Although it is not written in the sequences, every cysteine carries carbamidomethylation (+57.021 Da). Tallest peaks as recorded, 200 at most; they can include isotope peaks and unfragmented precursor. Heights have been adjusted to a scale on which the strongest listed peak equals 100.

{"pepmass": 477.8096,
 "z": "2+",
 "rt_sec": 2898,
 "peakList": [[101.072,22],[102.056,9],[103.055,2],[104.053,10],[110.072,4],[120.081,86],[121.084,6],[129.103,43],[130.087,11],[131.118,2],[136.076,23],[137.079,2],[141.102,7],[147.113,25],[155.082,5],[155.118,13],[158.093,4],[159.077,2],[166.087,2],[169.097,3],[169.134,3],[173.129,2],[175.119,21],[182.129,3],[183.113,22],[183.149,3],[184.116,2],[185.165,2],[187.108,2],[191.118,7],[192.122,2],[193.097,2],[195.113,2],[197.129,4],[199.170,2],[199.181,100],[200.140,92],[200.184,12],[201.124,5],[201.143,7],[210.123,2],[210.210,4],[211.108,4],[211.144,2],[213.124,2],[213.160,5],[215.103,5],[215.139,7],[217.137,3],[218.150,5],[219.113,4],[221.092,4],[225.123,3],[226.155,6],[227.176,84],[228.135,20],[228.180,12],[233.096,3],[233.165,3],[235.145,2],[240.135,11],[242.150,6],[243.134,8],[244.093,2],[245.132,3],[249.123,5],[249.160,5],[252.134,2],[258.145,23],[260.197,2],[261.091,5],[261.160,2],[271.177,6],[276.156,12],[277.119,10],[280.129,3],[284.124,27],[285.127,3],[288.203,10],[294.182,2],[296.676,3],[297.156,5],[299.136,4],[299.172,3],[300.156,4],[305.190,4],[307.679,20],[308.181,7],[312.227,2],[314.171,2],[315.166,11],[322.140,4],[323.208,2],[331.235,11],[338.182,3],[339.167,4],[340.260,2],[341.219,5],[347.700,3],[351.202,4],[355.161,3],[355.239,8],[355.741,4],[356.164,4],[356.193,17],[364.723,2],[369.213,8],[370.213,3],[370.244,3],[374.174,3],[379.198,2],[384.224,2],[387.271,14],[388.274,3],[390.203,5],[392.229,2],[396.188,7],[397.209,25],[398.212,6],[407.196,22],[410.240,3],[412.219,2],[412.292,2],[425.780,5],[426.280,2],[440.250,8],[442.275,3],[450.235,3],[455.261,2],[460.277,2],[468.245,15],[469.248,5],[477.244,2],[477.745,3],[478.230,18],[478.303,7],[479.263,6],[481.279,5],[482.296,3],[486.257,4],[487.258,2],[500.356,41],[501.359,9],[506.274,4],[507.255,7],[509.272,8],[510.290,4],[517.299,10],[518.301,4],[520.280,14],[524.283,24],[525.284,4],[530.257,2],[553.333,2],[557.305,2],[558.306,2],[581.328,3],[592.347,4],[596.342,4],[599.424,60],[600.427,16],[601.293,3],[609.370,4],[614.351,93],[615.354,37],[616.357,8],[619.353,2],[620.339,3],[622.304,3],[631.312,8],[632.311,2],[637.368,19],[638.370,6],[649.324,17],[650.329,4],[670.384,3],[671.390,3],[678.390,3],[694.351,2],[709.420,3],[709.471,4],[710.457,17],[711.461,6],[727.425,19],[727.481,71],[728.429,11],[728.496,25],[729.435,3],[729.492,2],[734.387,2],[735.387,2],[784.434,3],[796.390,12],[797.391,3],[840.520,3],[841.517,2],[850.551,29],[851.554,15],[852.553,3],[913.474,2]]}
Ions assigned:
- 200.140: a2
- 727.481: y6
- 599.424: y5
- 500.356: y4
- 101.072: immonium Q
- 175.119: y1
- 228.135: b2
- 356.193: b3
- 710.457: y6-NH3
- 600.427: y5 isotope
- 387.271: y3
- 288.203: y2
- 501.359: y4 isotope
- 201.143: a2 isotope
- 271.177: y2-NH3
- 711.461: y6-NH3 isotope
- 341.219: internal LQV
- 211.108: b2-NH3
- 339.167: b3-NH3
- 158.093: y1-NH3
- 388.274: y3 isotope
- 370.244: y3-NH3
- 338.182: b3-H2O
- 210.123: b2-H2O
- 455.261: b4
- 312.227: internal VLV
Hits: {"NLQVLVLR": "99%"}
Modifications: none; Calculated mass: 953.6022 Da; Matched intensity: 24%; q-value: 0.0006; Protein: Ras suppressor protein 1-like (LOC116287426, A0A6P8H0L0); Position in protein: 158-165; Order not shown by the fragments: N1-L2

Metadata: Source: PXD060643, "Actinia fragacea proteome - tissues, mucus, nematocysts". The sample derives from Actinia fragacea. Proteins were subjected to digestion with trypsin. Acquisition: HCD on Q Exactive HF.